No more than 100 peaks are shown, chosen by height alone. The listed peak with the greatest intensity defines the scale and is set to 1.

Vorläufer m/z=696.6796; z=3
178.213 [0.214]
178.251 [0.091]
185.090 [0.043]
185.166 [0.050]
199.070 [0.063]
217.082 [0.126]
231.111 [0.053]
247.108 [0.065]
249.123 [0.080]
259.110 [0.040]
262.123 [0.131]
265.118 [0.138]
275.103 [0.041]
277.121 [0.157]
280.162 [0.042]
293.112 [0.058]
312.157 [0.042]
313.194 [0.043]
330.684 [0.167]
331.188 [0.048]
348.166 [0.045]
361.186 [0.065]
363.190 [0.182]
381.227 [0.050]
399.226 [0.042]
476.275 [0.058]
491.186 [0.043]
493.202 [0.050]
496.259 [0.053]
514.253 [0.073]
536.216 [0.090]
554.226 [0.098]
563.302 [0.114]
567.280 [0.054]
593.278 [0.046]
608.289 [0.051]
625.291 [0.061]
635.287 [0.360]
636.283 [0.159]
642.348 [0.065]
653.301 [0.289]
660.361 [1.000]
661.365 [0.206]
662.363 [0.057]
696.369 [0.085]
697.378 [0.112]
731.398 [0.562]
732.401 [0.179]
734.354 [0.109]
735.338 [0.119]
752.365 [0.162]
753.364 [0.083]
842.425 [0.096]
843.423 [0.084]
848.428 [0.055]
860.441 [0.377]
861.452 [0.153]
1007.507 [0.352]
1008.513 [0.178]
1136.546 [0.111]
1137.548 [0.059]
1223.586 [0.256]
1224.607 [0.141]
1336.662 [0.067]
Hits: {"EYFNVVISEFEAPSLTDK": 0.99}
Chemical formula: C96H142N20O32 | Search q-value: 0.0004 | Precursor neutral mass: 2087.017 Da | Residues whose order the peaks leave open: E1-Y2, F3-N4, T16-K18
Ions assigned: int SE-H2O at 199.070, int SE at 217.082, int EF-CO at 249.123, int EF-H2O at 259.110, a2 at 265.118, b2-H2O at 275.103, int EF at 277.121, b2 at 293.112, y6++ at 330.684, y6++ isotope at 331.188, int FNV at 361.186, y3 at 363.190, int PSLT at 399.226, y4 at 476.275, int PSLTD at 514.253, b4-H2O at 536.216, b4 at 554.226, y5 at 563.302, b5-H2O at 635.287, y6-H2O at 642.348, b5 at 653.301, y6 at 660.361, y6 isotope at 661.365, y6 2nd isotope at 662.363, y7 at 731.398, y7 isotope at 732.401, b6-H2O at 734.354, b6-NH3 at 735.338, b6 at 752.365, b6 isotope at 753.364, y8-H2O at 842.425, y8-H2O isotope at 843.423, b7-NH3 at 848.428, y8 at 860.441, y8 isotope at 861.452, y9 at 1007.507, y9 isotope at 1008.513, y10 at 1136.546, y10 isotope at 1137.548, y11 at 1223.586, y12 at 1336.662

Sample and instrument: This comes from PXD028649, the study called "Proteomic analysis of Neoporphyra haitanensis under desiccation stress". Source species: Pyropia haitanensis. The study asks how the intertidal red alga Neoporphyra haitanensis responds at the protein level to desiccation and rehydration cycling. Thalli were air-dried to set relative water contents and then rehydrated. These runs compare fully hydrated thalli with thalli dried to 5% relative water content, using label-free proteomics. Conditions of this sample: material: thalli; treatment: hydrated (control). The peptides result from digestion with trypsin. Acquisition: HCD on Orbitrap Fusion Lumos.